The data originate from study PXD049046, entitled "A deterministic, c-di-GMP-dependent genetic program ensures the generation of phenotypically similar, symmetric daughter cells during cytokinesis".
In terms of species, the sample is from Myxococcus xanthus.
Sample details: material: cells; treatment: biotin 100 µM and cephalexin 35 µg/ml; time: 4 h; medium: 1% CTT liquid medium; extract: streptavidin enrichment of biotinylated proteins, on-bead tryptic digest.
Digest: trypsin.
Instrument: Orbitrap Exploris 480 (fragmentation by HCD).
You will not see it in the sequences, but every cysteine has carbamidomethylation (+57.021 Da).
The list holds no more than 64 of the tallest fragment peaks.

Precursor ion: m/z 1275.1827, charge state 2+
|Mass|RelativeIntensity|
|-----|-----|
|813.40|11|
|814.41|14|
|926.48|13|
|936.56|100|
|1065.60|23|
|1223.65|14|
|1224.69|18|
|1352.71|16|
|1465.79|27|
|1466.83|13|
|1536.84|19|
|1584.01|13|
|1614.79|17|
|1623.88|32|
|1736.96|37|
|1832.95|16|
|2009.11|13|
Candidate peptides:
1. GAAPSGTTAVLSALESAEPPALAALQR (probable)
PTMs: none | Monoisotopic mass: 2548.3497 Da | Precursor error: +0.5 ppm | Bond coverage: 8 of 26 | Taxon: Myxococcus xanthus | Residues whose order the peaks leave open: G1-V10, S16-A17, P19-R27
Interpreted peaks: y9+ (936.56) | y10+ (1065.60) | y12+ (1223.65) | y13+ (1352.71) | y14+ (1465.79) | y15+ (1536.84) | y16+ (1623.88) | y17+ (1736.96) | b10+ (813.40) | b11+ (926.48)